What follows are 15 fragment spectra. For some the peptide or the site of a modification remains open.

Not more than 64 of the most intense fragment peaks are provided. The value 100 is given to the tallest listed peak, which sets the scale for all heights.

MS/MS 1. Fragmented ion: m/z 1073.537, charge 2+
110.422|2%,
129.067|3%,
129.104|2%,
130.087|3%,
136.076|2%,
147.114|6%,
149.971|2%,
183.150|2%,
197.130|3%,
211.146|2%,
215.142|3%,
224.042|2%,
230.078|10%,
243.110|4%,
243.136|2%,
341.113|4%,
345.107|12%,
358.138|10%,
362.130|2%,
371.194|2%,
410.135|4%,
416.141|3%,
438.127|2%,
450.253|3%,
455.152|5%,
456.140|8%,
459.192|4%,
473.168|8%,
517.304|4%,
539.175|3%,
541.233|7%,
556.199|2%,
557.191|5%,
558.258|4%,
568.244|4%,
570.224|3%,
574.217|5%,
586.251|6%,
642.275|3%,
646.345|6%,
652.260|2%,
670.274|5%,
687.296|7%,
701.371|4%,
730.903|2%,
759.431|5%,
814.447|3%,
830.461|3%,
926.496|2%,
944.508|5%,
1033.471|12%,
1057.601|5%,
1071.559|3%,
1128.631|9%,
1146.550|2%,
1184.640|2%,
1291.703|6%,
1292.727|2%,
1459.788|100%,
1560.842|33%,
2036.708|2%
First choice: GANDDITPAYALNALEQIEK
Est. probability: 99%
Chemical formula: C93H148N24O34
Peaks accounted for:
- b2, 129.067
- y1-H2O, 129.104
- y1-NH3, 130.087
- imm. Y, 136.076
- y1, 147.114
- internal IT-H2O, 197.130
- internal IT, 215.142
- internal ND, 230.078
- b3, 243.110
- internal LE, 243.136
- b4-NH3, 341.113
- internal NDD, 345.107
- b4, 358.138
- internal LEQ, 371.194
- internal ANDD, 416.141
- b5-H2O, 455.152
- b5-NH3, 456.140
- b5, 473.168
- y4, 517.304
- a6, 558.258
- b6-H2O, 568.244
- b6, 586.251
- y5, 646.345
- b7-NH3, 670.274
- b7, 687.296
- y6, 759.431
- y7, 830.461
- y8-H2O, 926.496
- y8, 944.508
- y9, 1057.601
- y10, 1128.631
- y11, 1291.703
- y13, 1459.788
- y14, 1560.842

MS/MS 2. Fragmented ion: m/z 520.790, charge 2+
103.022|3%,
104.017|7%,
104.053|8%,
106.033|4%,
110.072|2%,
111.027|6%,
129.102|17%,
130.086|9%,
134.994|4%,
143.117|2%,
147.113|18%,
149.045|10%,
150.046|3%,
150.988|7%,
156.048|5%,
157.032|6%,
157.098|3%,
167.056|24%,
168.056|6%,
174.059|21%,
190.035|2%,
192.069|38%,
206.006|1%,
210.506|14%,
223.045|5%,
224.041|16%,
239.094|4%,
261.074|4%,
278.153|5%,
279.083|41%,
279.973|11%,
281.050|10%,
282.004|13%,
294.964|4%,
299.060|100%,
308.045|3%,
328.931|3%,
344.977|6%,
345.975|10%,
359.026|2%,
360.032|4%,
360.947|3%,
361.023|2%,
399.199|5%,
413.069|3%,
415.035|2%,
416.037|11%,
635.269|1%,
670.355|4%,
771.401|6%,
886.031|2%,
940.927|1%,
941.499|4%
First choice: VGLTSAIHDK
Est. probability: 90%
Chemical formula: C45H77N13O15
Peaks accounted for:
- imm. H, 110.072
- a2, 129.102
- y1-NH3, 130.086
- y1, 147.113
- b2, 157.098
- y3, 399.199
- y6, 670.355
- y7, 771.401
- y9, 941.499

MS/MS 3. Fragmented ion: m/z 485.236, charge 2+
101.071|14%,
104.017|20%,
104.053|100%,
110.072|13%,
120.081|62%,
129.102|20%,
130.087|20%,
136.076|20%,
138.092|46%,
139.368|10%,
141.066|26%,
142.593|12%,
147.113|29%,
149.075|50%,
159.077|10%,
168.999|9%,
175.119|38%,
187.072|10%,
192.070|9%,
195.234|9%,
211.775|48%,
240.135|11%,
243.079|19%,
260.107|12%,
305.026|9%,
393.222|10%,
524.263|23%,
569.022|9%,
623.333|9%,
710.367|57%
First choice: MQSVMFAR
Est. probability: 99%
Chemical formula: C41H68N12O11S2
Peaks accounted for:
- imm. Q, 101.071
- imm. M, 104.053
- imm. F, 120.081
- y1, 175.119
- b2-NH3, 243.079
- b2, 260.107
- y3, 393.222
- y4, 524.263
- y5, 623.333
- y6, 710.367

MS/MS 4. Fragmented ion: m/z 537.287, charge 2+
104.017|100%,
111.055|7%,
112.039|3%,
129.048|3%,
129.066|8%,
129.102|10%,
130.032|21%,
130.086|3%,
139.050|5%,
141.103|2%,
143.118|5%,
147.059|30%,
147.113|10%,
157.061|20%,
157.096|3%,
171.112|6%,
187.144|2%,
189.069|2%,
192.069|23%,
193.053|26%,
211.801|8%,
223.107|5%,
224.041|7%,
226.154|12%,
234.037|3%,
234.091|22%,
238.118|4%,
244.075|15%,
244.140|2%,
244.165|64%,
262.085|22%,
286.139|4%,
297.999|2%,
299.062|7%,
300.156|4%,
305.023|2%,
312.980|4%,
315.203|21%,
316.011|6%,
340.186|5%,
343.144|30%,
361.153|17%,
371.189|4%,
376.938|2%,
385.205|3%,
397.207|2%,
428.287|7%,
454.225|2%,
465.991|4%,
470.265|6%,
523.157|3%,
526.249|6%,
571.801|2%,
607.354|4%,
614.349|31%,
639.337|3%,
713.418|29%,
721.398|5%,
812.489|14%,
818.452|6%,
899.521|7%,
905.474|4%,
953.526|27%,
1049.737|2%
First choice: C[+71.0371]SVVGEIAPK
Est. probability: 90%
Peaks accounted for:
- y1-H2O, 129.102
- y1-NH3, 130.086
- a1, 147.059
- y1, 147.113
- internal VG, 157.096
- y2-H2O, 226.154
- a2, 234.091
- b2-H2O, 244.075
- y2, 244.165
- b2, 262.085
- internal VGE, 286.139
- internal GEI, 300.156
- y3, 315.203
- b3-H2O, 343.144
- b3, 361.153
- internal VVGE, 385.205
- y4, 428.287
- y6, 614.349
- y7, 713.418
- y8, 812.489
- y9, 899.521

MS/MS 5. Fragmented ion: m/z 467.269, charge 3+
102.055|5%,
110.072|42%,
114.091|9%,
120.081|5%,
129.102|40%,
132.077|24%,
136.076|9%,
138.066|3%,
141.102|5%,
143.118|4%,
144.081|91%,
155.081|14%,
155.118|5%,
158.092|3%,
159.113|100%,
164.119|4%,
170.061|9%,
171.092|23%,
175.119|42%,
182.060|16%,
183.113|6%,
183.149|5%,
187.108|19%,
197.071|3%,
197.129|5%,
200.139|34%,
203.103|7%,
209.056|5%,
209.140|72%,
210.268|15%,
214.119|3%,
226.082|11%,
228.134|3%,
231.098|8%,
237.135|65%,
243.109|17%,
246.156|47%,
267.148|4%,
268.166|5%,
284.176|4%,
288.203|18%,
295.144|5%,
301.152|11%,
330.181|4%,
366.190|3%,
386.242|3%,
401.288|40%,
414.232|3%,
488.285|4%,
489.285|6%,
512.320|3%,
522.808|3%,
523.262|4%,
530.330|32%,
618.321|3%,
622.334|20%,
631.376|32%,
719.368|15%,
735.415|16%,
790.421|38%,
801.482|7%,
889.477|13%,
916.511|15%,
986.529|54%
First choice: NQIKDGLTEILR
Est. probability: 99%
Chemical formula: C60H106N18O20
Peaks accounted for:
- imm. E, 102.055
- y1-NH3, 158.092
- y1, 175.119
- b2-NH3, 226.082
- b2, 243.109
- y2, 288.203
- y3, 401.288
- y4-H2O, 512.320
- y9(2+), 522.808
- y4, 530.330
- y5, 631.376
- y7, 801.482
- y8, 916.511

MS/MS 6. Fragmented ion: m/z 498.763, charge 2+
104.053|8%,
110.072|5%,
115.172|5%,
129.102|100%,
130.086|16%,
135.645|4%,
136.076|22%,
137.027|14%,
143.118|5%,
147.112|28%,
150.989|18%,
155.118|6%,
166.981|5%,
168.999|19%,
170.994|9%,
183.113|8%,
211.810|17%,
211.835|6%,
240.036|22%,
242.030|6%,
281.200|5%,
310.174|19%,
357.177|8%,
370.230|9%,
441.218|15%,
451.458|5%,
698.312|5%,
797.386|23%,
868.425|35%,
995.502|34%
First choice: KAVEQMYK
Est. probability: 99%
Chemical formula: C44H73N11O13S
Peaks accounted for:
- imm. M, 104.053
- y1-H2O, 129.102
- y1-NH3, 130.086
- imm. Y, 136.076
- y1, 147.112
- b2-NH3, 183.113
- b3-H2O, 281.200
- y2, 310.174
- internal VEQ, 357.177
- y3, 441.218
- y5, 698.312
- y6, 797.386
- y7, 868.425

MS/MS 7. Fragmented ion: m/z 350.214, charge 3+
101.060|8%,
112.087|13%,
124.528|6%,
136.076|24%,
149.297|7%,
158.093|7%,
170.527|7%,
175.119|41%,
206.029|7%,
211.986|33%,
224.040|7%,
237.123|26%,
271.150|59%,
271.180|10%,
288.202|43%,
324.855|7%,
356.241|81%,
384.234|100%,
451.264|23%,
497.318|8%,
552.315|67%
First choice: RNLLTYLR
Est. probability: 99%
Chemical formula: C47H81N15O12
Peaks accounted for:
- imm. R-NH3, 112.087
- imm. Y, 136.076
- y1-NH3, 158.093
- y1, 175.119
- b2, 271.150
- y2, 288.202
- a3, 356.241
- b3, 384.234
- y3, 451.264
- b4, 497.318
- y4, 552.315

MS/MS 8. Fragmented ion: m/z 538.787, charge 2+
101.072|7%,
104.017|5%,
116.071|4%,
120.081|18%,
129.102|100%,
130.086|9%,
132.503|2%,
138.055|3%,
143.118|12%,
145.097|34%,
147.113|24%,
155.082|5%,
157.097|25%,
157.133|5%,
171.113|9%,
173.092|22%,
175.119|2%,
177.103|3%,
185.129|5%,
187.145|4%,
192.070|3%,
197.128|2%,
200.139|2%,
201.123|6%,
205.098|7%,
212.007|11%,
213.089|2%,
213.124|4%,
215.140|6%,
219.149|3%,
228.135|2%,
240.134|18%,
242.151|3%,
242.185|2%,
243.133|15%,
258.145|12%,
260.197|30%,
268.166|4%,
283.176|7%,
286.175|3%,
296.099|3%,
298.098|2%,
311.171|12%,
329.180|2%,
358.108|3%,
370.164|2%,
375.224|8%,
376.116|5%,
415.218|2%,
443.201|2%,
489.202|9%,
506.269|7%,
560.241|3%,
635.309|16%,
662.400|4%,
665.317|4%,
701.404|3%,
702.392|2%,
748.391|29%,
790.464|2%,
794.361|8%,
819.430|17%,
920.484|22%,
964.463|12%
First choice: EKALEMLDK
Est. probability: 95%
Chemical formula: C46H81N11O16S
Peaks accounted for:
- y1-H2O, 129.102
- y1-NH3, 130.086
- y1, 147.113
- b4-NH3(2+), 213.124
- b2-H2O, 240.134
- b2, 258.145
- b3-H2O, 311.171
- b3, 329.180
- y3, 375.224
- internal EMLD, 489.202
- y4, 506.269
- y5, 635.309
- y6, 748.391
- y7, 819.430

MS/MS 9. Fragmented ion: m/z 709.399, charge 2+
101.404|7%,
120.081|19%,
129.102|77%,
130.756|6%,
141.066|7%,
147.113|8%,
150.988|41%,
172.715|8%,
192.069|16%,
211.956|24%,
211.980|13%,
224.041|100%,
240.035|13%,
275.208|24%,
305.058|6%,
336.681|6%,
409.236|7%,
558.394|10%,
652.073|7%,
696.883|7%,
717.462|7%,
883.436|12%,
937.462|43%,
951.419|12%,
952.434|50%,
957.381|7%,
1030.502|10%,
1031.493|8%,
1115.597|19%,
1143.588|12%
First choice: RQAENVANFLKK
Est. probability: 90%
Chemical formula: C62H104N20O18
Peaks accounted for:
- imm. F, 120.081
- y1-H2O, 129.102
- y1, 147.113
- y2, 275.208
- b8, 883.436
- b9, 1030.502
- a10, 1115.597
- b10, 1143.588

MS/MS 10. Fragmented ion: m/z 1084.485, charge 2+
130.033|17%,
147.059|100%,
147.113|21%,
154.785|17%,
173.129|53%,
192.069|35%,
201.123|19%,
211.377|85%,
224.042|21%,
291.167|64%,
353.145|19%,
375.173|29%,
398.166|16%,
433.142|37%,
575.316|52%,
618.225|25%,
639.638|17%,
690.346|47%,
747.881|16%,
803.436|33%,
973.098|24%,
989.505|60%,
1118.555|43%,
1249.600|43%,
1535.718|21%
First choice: TVC[+71.0371]EENATMEWIDGNIGSK
Est. probability: 90%
Peaks accounted for:
- y1, 147.113
- a2, 173.129
- b2, 201.123
- y3, 291.167
- b3, 375.173
- internal C[+71.0371]EE, 433.142
- y6, 575.316
- y7, 690.346
- y8, 803.436
- y9, 989.505
- y10, 1118.555
- y11, 1249.600
- y14, 1535.718

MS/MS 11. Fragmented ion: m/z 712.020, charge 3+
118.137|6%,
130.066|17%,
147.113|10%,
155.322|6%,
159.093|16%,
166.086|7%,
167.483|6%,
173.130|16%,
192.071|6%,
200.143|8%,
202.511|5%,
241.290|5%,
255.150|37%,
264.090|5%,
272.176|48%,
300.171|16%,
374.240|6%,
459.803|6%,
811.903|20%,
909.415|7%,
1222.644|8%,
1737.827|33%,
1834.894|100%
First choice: WLPDGTIEYLGREDDQVK
Est. probability: 65%
Competing matches: WLPDGTIEYIGREDDQVK, probability 25%
Peaks accounted for for the leading candidate:
- y1, 147.113
- imm. W, 159.093
- a2, 272.176
- b2, 300.171
- y3, 374.240
- y14(2+), 811.903
- y15, 1737.827
- y16, 1834.894

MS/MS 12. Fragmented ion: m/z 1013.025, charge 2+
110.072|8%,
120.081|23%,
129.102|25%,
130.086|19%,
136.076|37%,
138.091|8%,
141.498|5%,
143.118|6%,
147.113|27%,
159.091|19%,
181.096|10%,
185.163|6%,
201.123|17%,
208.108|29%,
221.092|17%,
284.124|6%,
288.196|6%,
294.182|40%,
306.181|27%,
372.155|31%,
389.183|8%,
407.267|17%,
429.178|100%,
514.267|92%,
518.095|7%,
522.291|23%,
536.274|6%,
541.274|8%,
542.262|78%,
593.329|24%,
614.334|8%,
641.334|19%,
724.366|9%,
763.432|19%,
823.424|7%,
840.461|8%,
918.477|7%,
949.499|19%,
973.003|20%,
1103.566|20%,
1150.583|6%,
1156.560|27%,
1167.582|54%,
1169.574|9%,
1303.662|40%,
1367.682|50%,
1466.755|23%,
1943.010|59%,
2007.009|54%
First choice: QPYGIVTVAM[Oxidation]GEGIADLFK
Est. probability: 99%
Chemical formula: C92H145N21O28S
Peaks accounted for:
- imm. F, 120.081
- y1-H2O, 129.102
- y1-NH3, 130.086
- imm. Y, 136.076
- y1, 147.113
- internal VT, 201.123
- b2-H2O, 208.108
- internal YG, 221.092
- y2, 294.182
- b3-NH3, 372.155
- b3, 389.183
- y3, 407.267
- b4-NH3, 429.178
- y4, 522.291
- b5-H2O, 541.274
- b5-NH3, 542.262
- y5, 593.329
- b6-NH3, 641.334
- y7, 763.432
- b8-H2O, 840.461
- y9, 949.499
- y11, 1167.582
- y13, 1367.682
- y14, 1466.755

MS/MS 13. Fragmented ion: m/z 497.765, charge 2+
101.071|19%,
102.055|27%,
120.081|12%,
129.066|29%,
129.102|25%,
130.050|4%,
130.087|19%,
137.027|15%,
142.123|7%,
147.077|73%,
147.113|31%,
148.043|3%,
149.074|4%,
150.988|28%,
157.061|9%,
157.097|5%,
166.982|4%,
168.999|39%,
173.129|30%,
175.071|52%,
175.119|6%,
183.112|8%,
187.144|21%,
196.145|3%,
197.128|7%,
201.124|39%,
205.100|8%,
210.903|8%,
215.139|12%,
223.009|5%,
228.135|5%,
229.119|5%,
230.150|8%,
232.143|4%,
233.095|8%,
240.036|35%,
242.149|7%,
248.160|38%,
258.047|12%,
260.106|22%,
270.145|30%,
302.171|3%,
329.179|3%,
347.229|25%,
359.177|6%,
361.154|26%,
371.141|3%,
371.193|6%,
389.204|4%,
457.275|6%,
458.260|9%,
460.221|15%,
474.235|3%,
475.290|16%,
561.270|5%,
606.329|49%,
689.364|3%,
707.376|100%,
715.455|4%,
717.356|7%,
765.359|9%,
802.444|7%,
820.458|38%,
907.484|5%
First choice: SSLTMQVTK
Est. probability: 99%
Chemical formula: C41H75N11O15S
Peaks accounted for:
- imm. Q, 101.071
- y1-H2O, 129.102
- y1-NH3, 130.087
- a2, 147.077
- y1, 147.113
- b2-H2O, 157.061
- internal SL-CO, 173.129
- b2, 175.071
- internal SL-H2O, 183.112
- internal LT-CO, 187.144
- internal LT-H2O, 197.128
- internal SL, 201.124
- internal TM-CO, 205.100
- internal LT, 215.139
- internal QV, 228.135
- y2-H2O, 230.150
- internal TM, 233.095
- y2, 248.160
- internal MQ, 260.106
- b3-H2O, 270.145
- internal SLT, 302.171
- internal QVT, 329.179
- y3, 347.229
- internal MQV, 359.177
- internal TMQ, 361.154
- b4-H2O, 371.193
- b4, 389.204
- y4-H2O, 457.275
- y4-NH3, 458.260
- internal TMQV, 460.221
- internal LTMQ, 474.235
- y4, 475.290
- y5, 606.329
- y6-H2O, 689.364
- y6, 707.376
- y7-H2O, 802.444
- y7, 820.458
- y8, 907.484

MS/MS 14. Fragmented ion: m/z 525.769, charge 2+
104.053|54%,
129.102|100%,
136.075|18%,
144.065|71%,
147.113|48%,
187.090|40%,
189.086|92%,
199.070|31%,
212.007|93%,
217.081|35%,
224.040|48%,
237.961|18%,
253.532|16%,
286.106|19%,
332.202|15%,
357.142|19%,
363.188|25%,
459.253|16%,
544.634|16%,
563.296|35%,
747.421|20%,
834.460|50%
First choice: DTSALSLSEK
Est. probability: 99%
Chemical formula: C43H75N11O19
Peaks accounted for:
- y1-H2O, 129.102
- y1, 147.113
- a2, 189.086
- b2-H2O, 199.070
- b2, 217.081
- b3-H2O, 286.106
- b4-H2O, 357.142
- y3, 363.188
- y5, 563.296
- y7, 747.421
- y8, 834.460

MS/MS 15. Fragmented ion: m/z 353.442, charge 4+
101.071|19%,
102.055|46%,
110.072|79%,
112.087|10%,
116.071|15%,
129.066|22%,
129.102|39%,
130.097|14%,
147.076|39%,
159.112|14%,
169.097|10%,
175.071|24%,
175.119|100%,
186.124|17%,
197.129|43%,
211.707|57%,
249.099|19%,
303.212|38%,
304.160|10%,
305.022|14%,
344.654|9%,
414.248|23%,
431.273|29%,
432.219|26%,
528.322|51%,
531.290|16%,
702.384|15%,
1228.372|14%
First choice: KEHTNVSSPQKR
Est. probability: 90%
Chemical formula: C58H99N21O20
Peaks accounted for:
- imm. Q, 101.071
- imm. E, 102.055
- imm. H, 110.072
- imm. R-NH3, 112.087
- internal SS-CO, 147.076
- internal SS, 175.071
- y1, 175.119
- y2, 303.212
- y3-NH3, 414.248
- y3, 431.273
- y4, 528.322
- y6, 702.384

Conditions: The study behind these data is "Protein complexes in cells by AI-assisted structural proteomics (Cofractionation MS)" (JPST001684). Sample from Bacillus subtilis subsp. subtilis str. 168. Digestion enzyme: trypsin. Instrument | Q Exactive.